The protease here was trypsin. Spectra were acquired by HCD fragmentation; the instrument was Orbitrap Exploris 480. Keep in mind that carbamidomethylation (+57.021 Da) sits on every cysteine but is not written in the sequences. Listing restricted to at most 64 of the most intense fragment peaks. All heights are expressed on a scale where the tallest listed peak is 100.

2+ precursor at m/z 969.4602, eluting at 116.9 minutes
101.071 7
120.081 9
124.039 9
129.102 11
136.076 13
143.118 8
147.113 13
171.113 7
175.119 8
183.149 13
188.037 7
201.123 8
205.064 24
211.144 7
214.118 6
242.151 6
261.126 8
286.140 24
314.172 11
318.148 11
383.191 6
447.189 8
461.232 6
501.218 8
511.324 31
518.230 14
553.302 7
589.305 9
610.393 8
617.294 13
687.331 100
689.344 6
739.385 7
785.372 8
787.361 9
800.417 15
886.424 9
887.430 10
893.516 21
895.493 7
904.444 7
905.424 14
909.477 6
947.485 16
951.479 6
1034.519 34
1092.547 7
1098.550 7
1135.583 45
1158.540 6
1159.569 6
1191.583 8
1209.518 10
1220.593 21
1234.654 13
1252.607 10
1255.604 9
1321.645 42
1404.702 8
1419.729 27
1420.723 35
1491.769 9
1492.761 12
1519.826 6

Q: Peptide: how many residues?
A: A total of 17 residues.

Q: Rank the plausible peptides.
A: GM[+15.9949]LEAVTWSFIPEDQAK (prob. 0.90)

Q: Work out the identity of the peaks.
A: y1 = 147.113; y4 = 461.232; y6 = 687.331; y7 = 800.417; y8 = 947.485; y9 = 1034.519; y10 = 1220.593; y11 = 1321.645; y12 = 1420.723; y13 = 1491.769; b2 = 205.064; b3 = 318.148; b4 = 447.189; b5 = 518.230; b6 = 617.294; y1-H2O = 129.102; y2-NH3 = 201.123; b4-CH4SO = 383.191; b6-CH4SO = 553.302; b8-H2O = 886.424; a6 = 589.305; int(AV-CO) = 143.118; int(AV) = 171.113; int(IP-CO) = 183.149; int(IP) = 211.144; int(M[+15.9949]L) = 261.126; int(LEA) = 314.172; Imm-Q = 101.071; Imm-F = 120.081; b8-H2O M+1 = 887.430; y13 M+1 = 1492.761